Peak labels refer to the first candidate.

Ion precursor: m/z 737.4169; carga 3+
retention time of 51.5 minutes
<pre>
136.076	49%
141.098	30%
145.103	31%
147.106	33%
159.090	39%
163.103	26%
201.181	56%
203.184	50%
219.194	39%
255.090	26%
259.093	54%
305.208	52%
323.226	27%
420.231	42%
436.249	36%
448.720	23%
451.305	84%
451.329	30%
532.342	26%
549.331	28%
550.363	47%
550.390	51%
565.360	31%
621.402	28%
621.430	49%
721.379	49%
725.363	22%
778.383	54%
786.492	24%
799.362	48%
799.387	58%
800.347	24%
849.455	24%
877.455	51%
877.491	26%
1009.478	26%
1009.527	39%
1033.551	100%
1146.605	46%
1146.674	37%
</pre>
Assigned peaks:
565.360	y2 +NK[+304.2054]
436.249	b1 +[+304.2054]-M
549.331	b2 +L
721.379	b4 +GN[+0.9840]
877.455	b6 +GV
1033.551	b8 +VG
305.208	cleaved tag
Suggested sequence: [+304.2054]-MLGN[+0.9840]GVVGILAESVNK[+304.2054]
Estimated confidence: 70%
Other possibilities: other (prob. 30%)
Precursor neutral mass: 2209.229 Da

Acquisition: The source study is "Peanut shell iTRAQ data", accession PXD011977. Sample organism: Arachis hypogaea. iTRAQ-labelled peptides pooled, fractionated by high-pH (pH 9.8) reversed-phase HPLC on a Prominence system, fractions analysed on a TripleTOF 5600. Experimental condition: run type: fraction series; material: shell; extract: high-pH reversed-phase peptide fraction; itraq channels: mixed treatment conditions. Protein cleavage by trypsin. Measured on TripleTOF 5600.